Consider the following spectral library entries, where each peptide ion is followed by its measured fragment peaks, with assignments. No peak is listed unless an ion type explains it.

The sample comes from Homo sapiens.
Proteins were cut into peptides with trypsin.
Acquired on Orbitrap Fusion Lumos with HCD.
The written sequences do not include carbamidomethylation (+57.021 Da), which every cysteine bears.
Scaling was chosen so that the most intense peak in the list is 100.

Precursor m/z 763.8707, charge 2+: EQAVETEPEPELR
mz 240.10 intensity 14 = b_2-H2O / mz 258.11 intensity 9 = b_2 / mz 311.14 intensity 39 = b_3-H2O /
mz 329.15 intensity 17 = b_3 / mz 410.21 intensity 11 = b_4-H2O / mz 428.21 intensity 9 = b_4 /
mz 514.30 intensity 12 = y_4 / mz 640.29 intensity 11 = b_6-H2O / mz 740.39 intensity 84 = y_6 /
mz 869.44 intensity 19 = y_7 / mz 970.48 intensity 40 = y_8 / mz 1099.53 intensity 100 = y_9 /
mz 1198.60 intensity 33 = y_10 / mz 1269.63 intensity 41 = y_11
Reliability: 0.99